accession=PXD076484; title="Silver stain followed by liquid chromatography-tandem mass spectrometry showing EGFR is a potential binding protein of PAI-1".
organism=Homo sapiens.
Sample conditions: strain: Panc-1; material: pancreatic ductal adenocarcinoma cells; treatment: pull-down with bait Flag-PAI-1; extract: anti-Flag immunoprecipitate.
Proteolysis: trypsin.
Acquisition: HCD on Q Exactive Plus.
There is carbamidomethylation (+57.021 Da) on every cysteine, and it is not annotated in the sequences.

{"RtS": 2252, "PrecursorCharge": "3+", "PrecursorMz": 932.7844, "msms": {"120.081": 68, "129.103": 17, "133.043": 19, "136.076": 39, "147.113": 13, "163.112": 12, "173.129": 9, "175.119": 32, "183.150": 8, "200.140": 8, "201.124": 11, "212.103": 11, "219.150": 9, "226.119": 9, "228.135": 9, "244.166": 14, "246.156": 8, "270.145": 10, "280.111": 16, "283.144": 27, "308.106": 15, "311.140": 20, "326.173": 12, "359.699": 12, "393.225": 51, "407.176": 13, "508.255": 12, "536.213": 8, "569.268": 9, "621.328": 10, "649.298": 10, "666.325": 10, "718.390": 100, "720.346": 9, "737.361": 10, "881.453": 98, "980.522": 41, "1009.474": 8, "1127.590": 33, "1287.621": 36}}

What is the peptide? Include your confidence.
YFAGNLASGGAAGATSLCFVYPLDFAR, 0.99

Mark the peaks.
120.081,imm F
133.043,imm C(cam)
136.076,imm Y
173.129,int. SL-CO
175.119,y1
200.140,int. NL-CO
201.124,int. SL
228.135,int. NL
246.156,y2
280.111,int. CF-CO
283.144,a2
308.106,int. CF
311.140,b2
326.173,int. PLD
359.699,y6^2+
393.225,y3
407.176,int. CFV
508.255,y4
536.213,b5-NH3
649.298,b6-NH3
666.325,b6
718.390,y6
737.361,b7
881.453,y7
980.522,y8
1009.474,b11
1127.590,y9
1287.621,y10